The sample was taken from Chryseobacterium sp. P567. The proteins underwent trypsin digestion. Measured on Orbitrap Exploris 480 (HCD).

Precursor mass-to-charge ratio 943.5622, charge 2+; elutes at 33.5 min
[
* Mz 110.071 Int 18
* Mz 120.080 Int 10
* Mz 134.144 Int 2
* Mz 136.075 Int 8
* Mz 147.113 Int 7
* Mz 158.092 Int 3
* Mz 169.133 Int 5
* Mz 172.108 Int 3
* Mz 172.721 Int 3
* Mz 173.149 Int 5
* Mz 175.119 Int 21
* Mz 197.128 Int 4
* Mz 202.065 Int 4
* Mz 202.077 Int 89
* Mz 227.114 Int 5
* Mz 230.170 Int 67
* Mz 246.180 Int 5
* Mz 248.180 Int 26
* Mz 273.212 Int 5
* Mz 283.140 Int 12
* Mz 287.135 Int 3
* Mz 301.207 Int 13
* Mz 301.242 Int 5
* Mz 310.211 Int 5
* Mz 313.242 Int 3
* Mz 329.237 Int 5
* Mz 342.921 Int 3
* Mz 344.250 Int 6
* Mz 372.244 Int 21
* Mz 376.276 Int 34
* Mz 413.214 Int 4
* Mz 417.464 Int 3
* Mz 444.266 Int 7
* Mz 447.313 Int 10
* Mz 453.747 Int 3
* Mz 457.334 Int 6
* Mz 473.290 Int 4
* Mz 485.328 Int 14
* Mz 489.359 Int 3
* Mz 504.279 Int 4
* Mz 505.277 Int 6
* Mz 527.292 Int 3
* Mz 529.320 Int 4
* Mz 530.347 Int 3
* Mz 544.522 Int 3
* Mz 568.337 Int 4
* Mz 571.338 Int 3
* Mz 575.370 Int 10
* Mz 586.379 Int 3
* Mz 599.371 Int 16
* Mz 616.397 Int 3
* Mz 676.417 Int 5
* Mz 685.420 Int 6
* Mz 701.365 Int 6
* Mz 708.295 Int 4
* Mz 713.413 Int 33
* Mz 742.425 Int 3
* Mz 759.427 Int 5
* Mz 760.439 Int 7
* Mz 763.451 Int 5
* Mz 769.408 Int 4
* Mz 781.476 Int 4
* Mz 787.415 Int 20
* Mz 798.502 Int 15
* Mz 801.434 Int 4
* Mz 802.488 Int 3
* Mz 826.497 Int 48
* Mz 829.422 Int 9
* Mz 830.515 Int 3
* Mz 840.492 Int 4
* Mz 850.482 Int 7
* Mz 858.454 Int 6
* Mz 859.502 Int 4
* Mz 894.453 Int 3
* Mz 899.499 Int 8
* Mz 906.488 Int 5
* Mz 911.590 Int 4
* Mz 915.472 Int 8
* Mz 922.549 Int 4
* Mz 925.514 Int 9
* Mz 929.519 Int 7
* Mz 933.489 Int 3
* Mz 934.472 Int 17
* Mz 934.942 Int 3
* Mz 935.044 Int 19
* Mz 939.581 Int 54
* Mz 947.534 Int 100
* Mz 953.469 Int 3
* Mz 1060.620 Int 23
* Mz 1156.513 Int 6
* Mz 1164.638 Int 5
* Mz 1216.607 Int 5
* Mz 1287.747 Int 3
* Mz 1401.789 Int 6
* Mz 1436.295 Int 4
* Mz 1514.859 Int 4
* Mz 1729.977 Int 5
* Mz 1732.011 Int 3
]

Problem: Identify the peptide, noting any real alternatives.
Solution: [+229.1629]-AALNNIIPSSTGAAK[+229.1629]
Confidence: confident

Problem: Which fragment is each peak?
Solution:
- tag ion, 230.170
- a1, 273.212
- b1, 301.207
- a2, 344.250
- b2, 372.244
- y1, 376.276
- internal-ALNN, 413.214
- y2, 447.313
- a3, 457.334
- b3, 485.328
- y4, 575.370
- b4, 599.371
- y5, 676.417
- a5, 685.420
- b5, 713.413
- y6, 763.451
- a6, 798.502
- b6, 826.497
- y7, 850.482
- a7, 911.590
- b7-NH3, 922.549
- y8-H2O, 929.519
- precursor-NH3(2+), 935.044
- b7, 939.581
- y8, 947.534
- y9, 1060.620
- y11, 1287.747
- y12, 1401.789
- y13, 1514.859

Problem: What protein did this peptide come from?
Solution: Glyceraldehyde-3-phosphate dehydrogenase (AOB46_06900, A0A0N0IX60, Chryseobacterium indologenes), residues 201 to 215 (other genes whose proteins hold it: 3).

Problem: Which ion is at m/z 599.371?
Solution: The peak at m/z 599.371 is b4: the first 4 residues (AALN), charge 1+.

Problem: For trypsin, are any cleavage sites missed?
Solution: Count: 0.